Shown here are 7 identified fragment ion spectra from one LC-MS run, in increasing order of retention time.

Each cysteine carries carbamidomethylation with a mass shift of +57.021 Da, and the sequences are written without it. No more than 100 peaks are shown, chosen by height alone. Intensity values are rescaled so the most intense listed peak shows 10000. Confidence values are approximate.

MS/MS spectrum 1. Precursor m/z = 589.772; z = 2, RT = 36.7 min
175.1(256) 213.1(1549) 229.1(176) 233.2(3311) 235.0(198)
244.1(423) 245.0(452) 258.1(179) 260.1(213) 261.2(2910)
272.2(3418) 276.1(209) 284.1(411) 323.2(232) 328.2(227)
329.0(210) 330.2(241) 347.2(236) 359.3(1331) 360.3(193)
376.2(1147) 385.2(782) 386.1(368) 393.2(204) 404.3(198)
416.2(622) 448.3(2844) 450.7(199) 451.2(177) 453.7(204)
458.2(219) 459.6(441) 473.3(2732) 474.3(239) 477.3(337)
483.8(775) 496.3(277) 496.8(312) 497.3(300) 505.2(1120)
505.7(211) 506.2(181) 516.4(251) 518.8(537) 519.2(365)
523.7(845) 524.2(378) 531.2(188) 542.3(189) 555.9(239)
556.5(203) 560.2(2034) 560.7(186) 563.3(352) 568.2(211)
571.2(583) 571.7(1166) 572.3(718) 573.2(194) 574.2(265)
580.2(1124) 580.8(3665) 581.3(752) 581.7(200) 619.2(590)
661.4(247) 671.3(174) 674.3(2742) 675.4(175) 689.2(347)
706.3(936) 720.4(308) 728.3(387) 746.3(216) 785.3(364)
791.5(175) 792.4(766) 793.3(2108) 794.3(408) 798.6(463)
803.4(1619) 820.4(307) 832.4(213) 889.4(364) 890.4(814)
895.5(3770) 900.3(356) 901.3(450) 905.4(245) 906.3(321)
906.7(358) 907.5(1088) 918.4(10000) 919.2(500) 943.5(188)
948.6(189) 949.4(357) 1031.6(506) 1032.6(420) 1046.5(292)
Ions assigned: [(175.1, "y1"), (233.2, "a2"), (261.2, "b2"), (272.2, "y2"), (359.3, "y3"), (360.3, "y3 isotope"), (376.2, "b3"), (416.2, "y4"), (473.3, "y5"), (474.3, "y5 isotope"), (477.3, "a4"), (505.2, "b4"), (542.3, "y6-H2O"), (560.2, "y6"), (580.8, "precursor-H2O++"), (619.2, "b5"), (674.3, "y7"), (675.4, "y7 isotope"), (706.3, "b6"), (746.3, "b7-NH3"), (785.3, "y8-H2O"), (792.4, "a8"), (803.4, "y8"), (820.4, "b8"), (889.4, "b9-H2O"), (890.4, "b9-NH3"), (907.5, "b9"), (918.4, "y9"), (1031.6, "y10"), (1032.6, "y10 isotope")]
Call: FLDENSGGSPR
Probability: 0.99
PTMs: none
Molecular formula: C49H75N15O19
Explained intensity: 57%
Protein: Uncharacterized protein (AB1Y20_006439, A0AB34IY52)
Protein's organism: Prymnesium parvum

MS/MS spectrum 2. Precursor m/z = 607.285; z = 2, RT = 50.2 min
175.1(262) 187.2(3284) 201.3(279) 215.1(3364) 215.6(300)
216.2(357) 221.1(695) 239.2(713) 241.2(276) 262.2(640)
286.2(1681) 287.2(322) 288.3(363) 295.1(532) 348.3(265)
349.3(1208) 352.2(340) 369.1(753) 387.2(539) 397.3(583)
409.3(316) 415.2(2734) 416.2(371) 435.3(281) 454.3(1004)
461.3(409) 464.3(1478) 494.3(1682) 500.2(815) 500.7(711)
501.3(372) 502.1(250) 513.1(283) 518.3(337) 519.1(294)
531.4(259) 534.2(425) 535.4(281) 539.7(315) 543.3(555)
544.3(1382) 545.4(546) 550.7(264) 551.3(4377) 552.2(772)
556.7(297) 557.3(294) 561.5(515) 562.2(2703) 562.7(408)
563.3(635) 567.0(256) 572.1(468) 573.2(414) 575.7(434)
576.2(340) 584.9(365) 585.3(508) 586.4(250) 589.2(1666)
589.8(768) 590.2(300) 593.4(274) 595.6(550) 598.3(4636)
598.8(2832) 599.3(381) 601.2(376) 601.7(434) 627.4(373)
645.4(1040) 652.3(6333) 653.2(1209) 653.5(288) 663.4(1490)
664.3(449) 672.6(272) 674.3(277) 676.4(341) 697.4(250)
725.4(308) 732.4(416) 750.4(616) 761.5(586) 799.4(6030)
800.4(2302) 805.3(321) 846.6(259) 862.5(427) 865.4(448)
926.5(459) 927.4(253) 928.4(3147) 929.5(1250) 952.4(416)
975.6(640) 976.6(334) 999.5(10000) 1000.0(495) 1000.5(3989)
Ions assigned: [(175.1, "y1"), (187.2, "a2"), (215.1, "b2"), (262.2, "y2"), (286.2, "b3"), (349.3, "y3"), (387.2, "a4"), (397.3, "b4-H2O"), (415.2, "b4"), (416.2, "b4 isotope"), (464.3, "y4"), (500.2, "y9++"), (544.3, "b5-H2O"), (545.4, "b5-H2O isotope"), (551.3, "y5"), (552.2, "y5 isotope"), (562.2, "b5"), (598.3, "precursor-H2O++"), (645.4, "b6-H2O"), (652.3, "y6"), (653.2, "y6 isotope"), (663.4, "b6"), (664.3, "b6 isotope"), (732.4, "b7-H2O"), (750.4, "b7"), (799.4, "y7"), (800.4, "y7 isotope"), (865.4, "b8"), (928.4, "y8"), (929.5, "y8 isotope"), (952.4, "b9"), (999.5, "y9")]
Call: TLAEFTSDSSR
Probability: 0.99
PTMs: none
Molecular formula: C50H80N14O21
Explained intensity: 65%
Protein: RNA helicase (AB1Y20_004494, A0AB34IZE0)
Protein's organism: Prymnesium parvum

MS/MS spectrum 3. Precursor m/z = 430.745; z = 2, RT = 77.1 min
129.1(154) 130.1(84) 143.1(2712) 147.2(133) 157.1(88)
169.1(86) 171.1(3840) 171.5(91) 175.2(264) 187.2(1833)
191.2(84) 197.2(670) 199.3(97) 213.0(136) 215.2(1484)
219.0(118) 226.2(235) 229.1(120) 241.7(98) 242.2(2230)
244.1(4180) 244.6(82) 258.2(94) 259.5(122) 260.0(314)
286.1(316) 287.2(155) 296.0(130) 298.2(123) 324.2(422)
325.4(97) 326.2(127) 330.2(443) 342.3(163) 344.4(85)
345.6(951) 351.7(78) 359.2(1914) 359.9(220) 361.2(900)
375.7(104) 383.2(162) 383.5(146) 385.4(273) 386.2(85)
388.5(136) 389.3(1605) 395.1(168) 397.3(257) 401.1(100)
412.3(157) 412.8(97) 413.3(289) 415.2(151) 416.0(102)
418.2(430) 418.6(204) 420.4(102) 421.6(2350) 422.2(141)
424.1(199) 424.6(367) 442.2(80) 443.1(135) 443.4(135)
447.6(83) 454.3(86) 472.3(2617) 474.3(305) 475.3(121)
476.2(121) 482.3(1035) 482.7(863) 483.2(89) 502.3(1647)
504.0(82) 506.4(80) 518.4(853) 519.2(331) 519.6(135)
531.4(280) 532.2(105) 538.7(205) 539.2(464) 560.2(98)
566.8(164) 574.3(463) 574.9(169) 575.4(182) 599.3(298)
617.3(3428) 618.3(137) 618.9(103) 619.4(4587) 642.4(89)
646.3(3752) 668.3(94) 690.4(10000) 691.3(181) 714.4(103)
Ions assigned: [(143.1, "a2"), (171.1, "b2"), (226.2, "y2-H2O"), (242.2, "b3"), (244.1, "y2"), (345.6, "y6++"), (359.2, "y3"), (361.2, "a4"), (389.3, "b4"), (421.6, "precursor-H2O++"), (472.3, "y4"), (474.3, "a5"), (502.3, "b5"), (599.3, "b6-H2O"), (617.3, "b6"), (618.3, "b6 isotope"), (619.4, "y5"), (690.4, "y6"), (691.3, "y6 isotope")]
Call: GLAFLDPK
Probability: 0.99
PTMs: none
Molecular formula: C41H65N9O11
Explained intensity: 66%
Protein: Eukaryotic translation initiation factor 4 gamma 2 (AB1Y20_001368, A0AB34K842)
Protein's organism: Prymnesium parvum

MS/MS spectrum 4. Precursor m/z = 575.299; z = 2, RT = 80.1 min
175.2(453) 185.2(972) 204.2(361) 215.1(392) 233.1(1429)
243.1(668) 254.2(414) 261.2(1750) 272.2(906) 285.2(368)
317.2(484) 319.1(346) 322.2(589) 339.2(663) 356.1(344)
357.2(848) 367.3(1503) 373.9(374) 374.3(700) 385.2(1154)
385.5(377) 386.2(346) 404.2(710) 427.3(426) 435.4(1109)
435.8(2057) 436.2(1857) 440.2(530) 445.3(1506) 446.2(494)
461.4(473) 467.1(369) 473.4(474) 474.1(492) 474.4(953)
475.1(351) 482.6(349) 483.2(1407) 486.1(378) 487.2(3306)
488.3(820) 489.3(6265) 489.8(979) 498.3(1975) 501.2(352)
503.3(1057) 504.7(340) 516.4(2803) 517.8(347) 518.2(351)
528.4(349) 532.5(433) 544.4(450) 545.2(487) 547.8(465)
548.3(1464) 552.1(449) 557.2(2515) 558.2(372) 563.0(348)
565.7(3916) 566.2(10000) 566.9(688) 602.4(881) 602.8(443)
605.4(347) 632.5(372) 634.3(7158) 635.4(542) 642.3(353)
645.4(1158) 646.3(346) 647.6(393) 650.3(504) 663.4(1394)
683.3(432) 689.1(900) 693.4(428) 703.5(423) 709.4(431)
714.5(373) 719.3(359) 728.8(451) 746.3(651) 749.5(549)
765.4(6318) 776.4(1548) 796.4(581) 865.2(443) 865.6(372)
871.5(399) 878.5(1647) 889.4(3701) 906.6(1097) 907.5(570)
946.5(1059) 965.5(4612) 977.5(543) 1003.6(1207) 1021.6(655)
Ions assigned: [(185.2, "b2"), (204.2, "y2"), (254.2, "b3-H2O"), (272.2, "b3"), (319.1, "y3"), (357.2, "a4"), (367.3, "b4-H2O"), (385.2, "b4"), (474.4, "y9-H2O++"), (483.2, "y9++"), (487.2, "y5"), (488.3, "y5 isotope"), (498.3, "b5-H2O"), (516.4, "b5"), (566.2, "precursor-H2O++"), (634.3, "y6"), (645.4, "b6-H2O"), (646.3, "b6-H2O isotope"), (663.4, "b6"), (765.4, "y7"), (878.5, "y8"), (946.5, "b9"), (965.5, "y9"), (1003.6, "b10")]
Call: LASLMFPADGK
Probability: 0.99
PTMs: none
Molecular formula: C52H84N12O15S
Explained intensity: 46%
Protein: Uncharacterized protein (AB1Y20_016408, A0AB34IF34)
Protein's organism: Prymnesium parvum

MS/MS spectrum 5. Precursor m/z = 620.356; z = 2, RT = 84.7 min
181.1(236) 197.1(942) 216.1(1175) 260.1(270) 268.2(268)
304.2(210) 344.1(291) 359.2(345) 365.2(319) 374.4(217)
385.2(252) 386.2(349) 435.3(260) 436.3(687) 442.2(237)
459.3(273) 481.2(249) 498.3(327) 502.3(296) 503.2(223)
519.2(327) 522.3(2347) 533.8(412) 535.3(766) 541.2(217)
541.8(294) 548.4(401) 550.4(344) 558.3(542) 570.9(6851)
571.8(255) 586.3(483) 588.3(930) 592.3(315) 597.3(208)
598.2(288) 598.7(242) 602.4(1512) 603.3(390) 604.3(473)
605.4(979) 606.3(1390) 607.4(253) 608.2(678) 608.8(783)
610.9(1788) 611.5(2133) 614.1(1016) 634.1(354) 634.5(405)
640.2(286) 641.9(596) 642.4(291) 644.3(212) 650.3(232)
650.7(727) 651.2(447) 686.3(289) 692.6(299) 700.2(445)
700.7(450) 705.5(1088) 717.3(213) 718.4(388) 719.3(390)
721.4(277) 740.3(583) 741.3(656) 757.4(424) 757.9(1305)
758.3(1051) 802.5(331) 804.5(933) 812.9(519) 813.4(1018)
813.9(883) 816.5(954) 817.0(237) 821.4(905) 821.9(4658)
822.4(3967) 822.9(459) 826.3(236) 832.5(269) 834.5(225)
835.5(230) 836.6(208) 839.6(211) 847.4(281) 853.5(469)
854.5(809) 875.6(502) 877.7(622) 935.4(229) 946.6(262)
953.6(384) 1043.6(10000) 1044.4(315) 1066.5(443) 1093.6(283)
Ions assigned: [(197.1, "b2"), (260.1, "y2-H2O"), (365.2, "b4"), (436.3, "b5"), (502.3, "y5-NH3"), (519.2, "y5"), (522.3, "y11++"), (535.3, "b6"), (570.9, "y12++"), (588.3, "y6-H2O"), (606.3, "y6"), (607.4, "y6 isotope"), (611.5, "precursor-H2O++"), (705.5, "y7"), (721.4, "b8"), (804.5, "y8"), (875.6, "y9"), (946.6, "y10"), (1043.6, "y11"), (1093.6, "b12")]
Call: VPPAAVVSALGMK
Probability: 0.98
PTMs: none
Molecular formula: C56H98N14O15S
Explained intensity: 40%
Protein: peptidylprolyl isomerase (AB1Y20_015325, A0AB34K159)
Protein's organism: Prymnesium parvum

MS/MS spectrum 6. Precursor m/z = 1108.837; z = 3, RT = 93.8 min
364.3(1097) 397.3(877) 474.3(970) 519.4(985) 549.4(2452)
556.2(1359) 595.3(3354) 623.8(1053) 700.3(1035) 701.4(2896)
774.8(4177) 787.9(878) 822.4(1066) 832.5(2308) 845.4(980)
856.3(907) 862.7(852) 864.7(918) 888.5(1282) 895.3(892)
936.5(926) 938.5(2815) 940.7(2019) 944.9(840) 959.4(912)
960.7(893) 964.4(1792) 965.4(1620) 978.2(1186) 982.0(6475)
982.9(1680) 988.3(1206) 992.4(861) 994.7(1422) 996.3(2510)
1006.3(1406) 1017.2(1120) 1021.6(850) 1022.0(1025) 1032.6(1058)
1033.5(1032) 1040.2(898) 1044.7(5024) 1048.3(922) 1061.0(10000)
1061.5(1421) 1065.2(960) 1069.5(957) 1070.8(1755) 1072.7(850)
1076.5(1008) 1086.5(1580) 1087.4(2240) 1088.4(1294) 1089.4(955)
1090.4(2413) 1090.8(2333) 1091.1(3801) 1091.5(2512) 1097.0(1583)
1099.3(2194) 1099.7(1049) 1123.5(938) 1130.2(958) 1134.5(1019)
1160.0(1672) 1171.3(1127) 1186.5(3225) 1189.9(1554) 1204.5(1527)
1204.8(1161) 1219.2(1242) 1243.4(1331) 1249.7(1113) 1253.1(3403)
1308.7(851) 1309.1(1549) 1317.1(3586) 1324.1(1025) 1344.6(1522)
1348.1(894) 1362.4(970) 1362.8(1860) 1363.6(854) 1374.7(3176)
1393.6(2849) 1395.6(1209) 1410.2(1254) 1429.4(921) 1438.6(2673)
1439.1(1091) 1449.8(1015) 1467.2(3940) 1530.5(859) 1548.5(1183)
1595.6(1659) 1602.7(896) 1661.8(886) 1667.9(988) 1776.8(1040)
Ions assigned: [(474.3, "y4"), (595.3, "y10++"), (774.8, "y13++"), (938.5, "y16++"), (940.7, "y26+++"), (982.0, "y17++"), (988.3, "b12-H2O"), (1006.3, "b12"), (1032.6, "y18++"), (1061.0, "y19++"), (1076.5, "y9"), (1087.4, "b13-H2O"), (1088.4, "b13-H2O isotope"), (1160.0, "y21++"), (1186.5, "b14-H2O"), (1204.5, "b14"), (1253.1, "y23++"), (1317.1, "y24++"), (1348.1, "b28++"), (1362.8, "b16"), (1363.6, "b16 isotope"), (1374.7, "y25++"), (1410.2, "y26++"), (1438.6, "y27++"), (1449.8, "b17"), (1467.2, "y28++"), (1661.8, "b19"), (1776.8, "b20")]
Call: GGGGYGGADQGEVVGTSPDDFPDLNFGQRPTTR
Probability: 0.99
PTMs: none
Molecular formula: C141H210N42O52
Explained intensity: 41%
Protein: CCHC-type domain-containing protein (AB1Y20_015513, A0AB34JXZ9)
Protein's organism: Prymnesium parvum

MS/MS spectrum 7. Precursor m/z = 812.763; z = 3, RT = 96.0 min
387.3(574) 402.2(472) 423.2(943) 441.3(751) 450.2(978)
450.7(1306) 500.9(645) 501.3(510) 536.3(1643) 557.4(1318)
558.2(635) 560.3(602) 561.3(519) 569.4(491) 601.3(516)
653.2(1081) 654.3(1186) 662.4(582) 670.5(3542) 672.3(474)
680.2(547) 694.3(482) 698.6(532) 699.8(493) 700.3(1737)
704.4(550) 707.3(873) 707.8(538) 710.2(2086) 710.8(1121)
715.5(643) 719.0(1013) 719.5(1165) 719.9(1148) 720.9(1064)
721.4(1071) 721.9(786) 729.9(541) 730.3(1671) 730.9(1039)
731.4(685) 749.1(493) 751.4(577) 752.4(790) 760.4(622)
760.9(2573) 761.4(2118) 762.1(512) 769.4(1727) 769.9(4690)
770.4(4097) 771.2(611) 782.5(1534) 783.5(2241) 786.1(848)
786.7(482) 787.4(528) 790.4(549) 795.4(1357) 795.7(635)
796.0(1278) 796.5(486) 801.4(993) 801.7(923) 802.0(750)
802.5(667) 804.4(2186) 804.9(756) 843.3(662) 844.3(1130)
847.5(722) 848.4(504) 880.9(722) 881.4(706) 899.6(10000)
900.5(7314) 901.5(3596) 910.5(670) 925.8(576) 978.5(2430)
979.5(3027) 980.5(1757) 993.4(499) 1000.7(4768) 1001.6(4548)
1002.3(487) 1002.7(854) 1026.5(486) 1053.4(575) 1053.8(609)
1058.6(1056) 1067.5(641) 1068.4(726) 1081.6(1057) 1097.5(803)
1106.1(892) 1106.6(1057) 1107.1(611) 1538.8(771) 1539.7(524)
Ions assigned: [(387.3, "y3"), (423.2, "b4-H2O"), (441.3, "b4"), (450.2, "y8++"), (557.4, "y10++"), (662.4, "b11++"), (719.0, "b12++"), (730.3, "y13++"), (769.9, "b13++"), (795.4, "y14++"), (847.5, "b7"), (848.4, "b7 isotope"), (881.4, "y8-H2O"), (899.6, "y8"), (900.5, "y8 isotope"), (978.5, "b8"), (1000.7, "y9"), (1058.6, "b9-NH3")]
Call: LLVDKYDMPM[Oxidation]TLTPSQSIVLR
Probability: 0.90
Not ruled out: LLVDKYDM[Oxidation]PMTLTPSQSIVLR, probability 0.05
Positional isomers that this scan does not fully resolve.
PTMs: oxidation on M10
Molecular formula: C108H182N26O33S2
Explained intensity: 32%
Protein: Assimilatory sulfite reductase (ferredoxin) (AB1Y20_008650, A0AB34IV53)
Protein's organism: Prymnesium parvum

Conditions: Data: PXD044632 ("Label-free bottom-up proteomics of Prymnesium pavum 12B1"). The sample was taken from Prymnesium parvum. Recorded for this sample: strain: 12B1; material: lyophilized cell pellet; extract: tryptic peptides (urea/SDS lysate). The digestion used trypsin. Recorded with CID fragmentation (instrument: Orbitrap Fusion). Low-resolution MS/MS; allow 0.5 m/z on fragment masses.